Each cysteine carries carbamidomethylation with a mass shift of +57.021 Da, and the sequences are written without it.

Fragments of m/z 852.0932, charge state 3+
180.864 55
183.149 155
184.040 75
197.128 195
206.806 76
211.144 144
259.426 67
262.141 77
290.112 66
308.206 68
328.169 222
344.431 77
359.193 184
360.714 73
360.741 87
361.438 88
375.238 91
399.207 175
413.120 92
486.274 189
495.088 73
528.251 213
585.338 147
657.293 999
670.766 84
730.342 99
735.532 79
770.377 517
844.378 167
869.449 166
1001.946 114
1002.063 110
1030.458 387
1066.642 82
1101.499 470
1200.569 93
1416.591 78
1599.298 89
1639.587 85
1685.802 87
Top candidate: (+26.02)-IGMAEEIVPLFQVAWNDAANPDK
How sure: 90%
Modifications: an acetaldehyde adduct on the N-terminus
Precursor error: +0.2 ppm
Intensity explained: 72%
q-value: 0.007
Species: Saccharomyces cerevisiae
Neutral mass: 2553.258 Da
Stretches of unproven order: I1-G2, P9-Q12, D17-N20, D22-K23
Fragment assignments: 657.29 -> b6, 770.38 -> b7, 1101.50 -> y10, 1030.46 -> y9, 328.17 -> b3, 528.25 -> b5, 197.13 -> b2, 486.27 -> PLFQ internal, 359.19 -> y3, 399.21 -> b4, 844.38 -> y8, 869.45 -> b8, 183.15 -> PL-28 internal, 585.34 -> PLFQV internal, 211.14 -> PL internal, 730.34 -> y7, 1200.57 -> y11, 262.14 -> y2

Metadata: The sample comes from Saccharomyces cerevisiae. The sample: material: affinity pull-down eluate. Cleaved with trypsin. Instrument for these spectra: Orbitrap Fusion Lumos. The peak lists were processed by MaxQuant, which moves fragments of known charge to their 1+ m/z.